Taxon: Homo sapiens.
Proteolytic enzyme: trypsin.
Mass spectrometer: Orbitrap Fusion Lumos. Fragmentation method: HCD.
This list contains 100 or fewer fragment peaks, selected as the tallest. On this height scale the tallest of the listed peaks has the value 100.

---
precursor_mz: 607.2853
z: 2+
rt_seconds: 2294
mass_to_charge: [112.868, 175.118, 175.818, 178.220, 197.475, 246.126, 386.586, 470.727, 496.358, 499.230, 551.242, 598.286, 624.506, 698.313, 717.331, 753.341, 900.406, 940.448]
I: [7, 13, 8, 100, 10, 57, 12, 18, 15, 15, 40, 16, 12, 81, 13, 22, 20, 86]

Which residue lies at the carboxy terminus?
Arginine (R)

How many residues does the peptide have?
The peptide has 9 residues.

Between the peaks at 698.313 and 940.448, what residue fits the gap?
Subtraction gives 242.135, which matches the residue mass of lysine (K) with a diglycine remnant of ubiquitin (242.138).

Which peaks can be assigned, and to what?
y7 at 940.448 | y6 at 698.313 | a2 at 246.126 | y5 at 551.242 | y7++ at 470.727 | precursor-H2O++ at 598.286 | b3-NH3 at 499.230 | y1 at 175.118

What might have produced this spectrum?
C(+57.02)IK(+114.04)FSSSDR (99%)

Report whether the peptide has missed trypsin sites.
No.

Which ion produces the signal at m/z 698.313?
The ion observed at m/z 698.313 is y6. It represents the last 6 residues (FSSSDR), charge 1+.

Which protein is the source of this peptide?
Transcription elongation regulator 1 (TCERG1, O14776), residues 990 to 998.

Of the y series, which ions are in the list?
y1, y5, y6 and y7.